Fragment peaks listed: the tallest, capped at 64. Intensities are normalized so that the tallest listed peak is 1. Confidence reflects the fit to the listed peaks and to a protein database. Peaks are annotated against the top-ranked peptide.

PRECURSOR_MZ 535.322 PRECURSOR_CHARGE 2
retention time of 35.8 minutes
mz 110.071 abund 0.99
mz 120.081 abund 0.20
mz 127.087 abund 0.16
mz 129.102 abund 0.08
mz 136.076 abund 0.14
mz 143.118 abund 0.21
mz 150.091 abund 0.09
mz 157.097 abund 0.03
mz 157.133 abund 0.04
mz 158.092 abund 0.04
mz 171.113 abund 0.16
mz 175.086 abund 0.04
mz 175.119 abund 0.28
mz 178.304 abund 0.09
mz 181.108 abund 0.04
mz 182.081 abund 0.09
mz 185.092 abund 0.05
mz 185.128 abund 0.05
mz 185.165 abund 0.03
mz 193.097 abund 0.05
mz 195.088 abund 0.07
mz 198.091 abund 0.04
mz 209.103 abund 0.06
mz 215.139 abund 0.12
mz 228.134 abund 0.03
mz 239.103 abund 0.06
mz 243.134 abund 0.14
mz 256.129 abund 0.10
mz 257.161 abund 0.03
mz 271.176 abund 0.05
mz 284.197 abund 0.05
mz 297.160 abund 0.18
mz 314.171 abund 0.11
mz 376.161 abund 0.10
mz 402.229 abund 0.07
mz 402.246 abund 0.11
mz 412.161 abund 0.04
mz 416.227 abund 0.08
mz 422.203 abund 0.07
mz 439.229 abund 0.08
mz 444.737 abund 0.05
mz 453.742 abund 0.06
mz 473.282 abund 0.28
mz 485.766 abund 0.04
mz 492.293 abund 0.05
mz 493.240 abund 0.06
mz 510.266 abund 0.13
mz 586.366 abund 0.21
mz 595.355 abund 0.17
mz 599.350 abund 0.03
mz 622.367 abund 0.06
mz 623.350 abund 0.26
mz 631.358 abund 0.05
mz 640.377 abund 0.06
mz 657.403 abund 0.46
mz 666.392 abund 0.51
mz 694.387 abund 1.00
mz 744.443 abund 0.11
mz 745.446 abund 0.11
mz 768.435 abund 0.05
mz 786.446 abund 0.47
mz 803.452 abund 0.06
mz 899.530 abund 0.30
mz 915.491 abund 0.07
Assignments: 786.45 (y8), 657.40 (y7), 899.53 (y9), 175.12 (y1), 473.28 (y5), 586.37 (y6), 143.12 (a2), 171.11 (b2), 314.17 (int. IEA), 402.25 (y4), 640.38 (y7-NH3), 768.44 (y8-H2O), 284.20 (b3), 158.09 (y1-NH3), 228.13 (int. GAV), 257.16 (y2-NH3)
Top hit: AVIEAIAGAVR 99%
Modified residues: none
Molecular formula: C47H84N14O14
Monoisotopic mass: 1068.6291 Da
Bonds covered: 7 of 10
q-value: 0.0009
Protein: Formimidoyltransferase-cyclodeaminase (O3P69_009596, A0AAW0SUM1)
Position in protein: 18-28
Species: Scylla paramamosain
Neutral mass: 1068.629 Da
Order not fixed by the main ion series: A1-V2, G8-V10

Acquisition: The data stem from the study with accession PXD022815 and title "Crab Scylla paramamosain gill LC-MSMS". The sample derives from Scylla paramamosain. enzyme=trypsin. MS/MS on Orbitrap Fusion Lumos, fragmentation by HCD.